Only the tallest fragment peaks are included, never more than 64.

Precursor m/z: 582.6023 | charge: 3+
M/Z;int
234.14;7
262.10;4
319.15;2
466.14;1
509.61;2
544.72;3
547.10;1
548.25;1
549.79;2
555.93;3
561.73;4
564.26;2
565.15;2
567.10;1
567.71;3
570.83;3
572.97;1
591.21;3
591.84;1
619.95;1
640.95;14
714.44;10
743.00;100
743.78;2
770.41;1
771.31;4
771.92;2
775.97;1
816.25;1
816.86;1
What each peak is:
- y10 2+, 591.21
- y11 2+, 640.95
- y12 2+, 714.44
- y14 3+, 544.72
- a2, 234.14
- y13 2+ or b13 2+, 743.00
Possible sequences: {"(cam)-GFGFVYFQSHDAADK": "70%"}

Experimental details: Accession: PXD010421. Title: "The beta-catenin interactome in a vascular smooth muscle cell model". The sample derives from Rattus norvegicus. Protein cleavage by trypsin. Spectra were acquired by CID fragmentation; the instrument was LTQ Orbitrap Elite. Fragment m/z values are accurate only to about 0.5.